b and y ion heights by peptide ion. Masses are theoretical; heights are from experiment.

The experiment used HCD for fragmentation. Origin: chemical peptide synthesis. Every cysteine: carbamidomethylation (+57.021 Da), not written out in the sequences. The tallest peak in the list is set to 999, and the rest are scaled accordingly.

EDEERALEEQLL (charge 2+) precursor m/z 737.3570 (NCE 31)
132.1019 | 190 y1
245.0768 | 60 b2
245.1860 | 430 y2
373.2445 | 30 y3
486.7171 | 80 b8(2+)
551.2384 | 140 b9(2+)
615.2676 | 130 b10(2+)
659.2631 | 100 b5
671.8097 | 250 b11(2+)
730.3002 | 90 b6
843.3843 | 400 b7
972.4269 | 480 b8
1101.4695 | 509 b9
1229.5281 | 999 b10
1342.6121 | 80 b11

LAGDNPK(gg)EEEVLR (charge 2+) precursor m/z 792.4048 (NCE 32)
175.1190 | 130 y1
185.1284 | 140 b2
242.1499 | 50 b3
288.2030 | 60 y2
357.1768 | 70 b4
387.2714 | 80 y3
471.2198 | 80 b5
516.3140 | 120 y4
557.2986 | 999 y8(2+)
614.3200 | 100 y9(2+)
645.3566 | 240 y5
700.3442 | 50 y11(2+)
735.8628 | 120 y12(2+)
774.3992 | 460 y6
1016.5371 | 180 y7
1068.4956 | 20 b9
1113.5898 | 929 y8
1227.6328 | 160 y9
1342.6598 | 40 y10
1399.6812 | 100 y11
1470.7183 | 30 y12

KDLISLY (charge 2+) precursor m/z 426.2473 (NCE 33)
182.0812 | 999 y1
244.1292 | 200 b2
295.1652 | 80 y2
357.2133 | 180 b3
470.2973 | 150 b4
557.3293 | 250 b5
670.4134 | 110 b6